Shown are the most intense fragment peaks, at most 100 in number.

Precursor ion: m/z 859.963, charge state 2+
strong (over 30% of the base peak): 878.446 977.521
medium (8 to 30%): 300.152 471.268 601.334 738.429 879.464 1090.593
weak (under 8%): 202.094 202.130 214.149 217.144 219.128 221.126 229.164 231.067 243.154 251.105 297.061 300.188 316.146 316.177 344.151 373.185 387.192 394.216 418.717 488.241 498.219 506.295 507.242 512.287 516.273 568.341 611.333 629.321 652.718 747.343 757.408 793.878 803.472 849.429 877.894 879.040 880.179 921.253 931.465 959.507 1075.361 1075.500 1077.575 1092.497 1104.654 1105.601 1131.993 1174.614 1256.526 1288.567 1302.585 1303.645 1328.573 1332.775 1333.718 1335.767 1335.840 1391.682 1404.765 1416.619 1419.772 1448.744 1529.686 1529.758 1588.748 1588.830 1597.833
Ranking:
- DALSEILVPFYPAAGR | fairly high, 90%
Modified residues: none
Calculated mass: 1717.9039 Da
Backbone bonds with an ion: 6 of 15
Stretches of unproven order: D1-L3, E5-I6, P9-Y11, P12-R16
Fragment annotation:
| m/z | ion |
|---|---|
| 300.15 | b3 |
| 387.19 | b4 |
| 471.27 | y5 |
| 498.22 | b5-H2O |
| 629.32 | b6 |
| 878.45 | y8 |
| 879.46 | y8 13C |
| 977.52 | y9 |
| 1090.59 | y10 |
| 1332.78 | y12 |
| 1419.77 | y13 |

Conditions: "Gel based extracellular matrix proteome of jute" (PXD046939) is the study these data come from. Species: Corchorus olitorius. Proteins were cut into peptides with trypsin. The instrument in this experiment was TripleTOF 6600.